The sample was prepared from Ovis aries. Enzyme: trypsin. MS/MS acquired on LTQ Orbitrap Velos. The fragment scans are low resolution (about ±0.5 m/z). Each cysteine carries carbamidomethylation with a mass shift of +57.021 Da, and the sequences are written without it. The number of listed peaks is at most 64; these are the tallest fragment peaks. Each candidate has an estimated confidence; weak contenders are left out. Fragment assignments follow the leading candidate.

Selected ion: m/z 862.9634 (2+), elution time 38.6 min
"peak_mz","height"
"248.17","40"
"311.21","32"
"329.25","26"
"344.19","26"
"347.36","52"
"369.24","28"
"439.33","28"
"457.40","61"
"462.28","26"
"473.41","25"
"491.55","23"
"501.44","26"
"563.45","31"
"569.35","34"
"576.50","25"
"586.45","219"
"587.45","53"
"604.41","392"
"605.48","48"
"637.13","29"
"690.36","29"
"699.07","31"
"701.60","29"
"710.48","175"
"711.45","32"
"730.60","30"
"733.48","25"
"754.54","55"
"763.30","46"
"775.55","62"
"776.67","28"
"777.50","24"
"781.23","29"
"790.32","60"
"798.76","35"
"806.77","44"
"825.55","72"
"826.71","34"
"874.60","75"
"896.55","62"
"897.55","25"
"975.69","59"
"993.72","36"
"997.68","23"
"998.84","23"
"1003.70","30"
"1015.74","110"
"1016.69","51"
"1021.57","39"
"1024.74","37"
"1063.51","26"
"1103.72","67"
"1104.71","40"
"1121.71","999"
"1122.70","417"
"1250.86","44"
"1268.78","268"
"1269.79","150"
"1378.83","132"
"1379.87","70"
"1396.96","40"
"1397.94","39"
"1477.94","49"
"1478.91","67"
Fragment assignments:
y(10)+: 1121.71
y(10)+ isotope: 1122.70
b(5)+: 604.41
y(11)+: 1268.78
b(5)-H2O+: 586.45
y(6)+: 710.48
y(11)+ isotope: 1269.79
b(12)+: 1378.83
b(9)+: 1015.74
y(7)+: 825.55
y(10)-H2O+: 1103.72
y(8)+: 896.55
b(4)+: 457.40
y(3)+: 347.36
b(9)+ isotope: 1016.69
b(13)+: 1477.94
b(5)+ isotope: 605.48
y(2)+: 248.17
y(12)+: 1396.96
y(12)+ isotope: 1397.94
y(9)+: 1024.74
y(7)+ isotope: 826.71
b(3)-H2O+: 311.21
y(6)+ isotope: 711.45
y(5)+: 563.45
y(12)++: 699.07
b(6)+: 701.60
b(4)-H2O+: 439.33
y(4)+: 462.28
b(3)+: 329.25
a(5)+: 576.50
y(8)+ isotope: 897.55
b(9)-H2O+: 997.68
Best match: LSQKFPKADFTDVTK, firm
Mods: none
Molecular formula: C79H125N19O24
Theoretical neutral mass: 1723.9145 Da
Cleavages seen: 11 of 14
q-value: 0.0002
Precursor neutral mass: 1723.912 Da
Residues whose order the peaks leave open: L1-Q3, T14-K15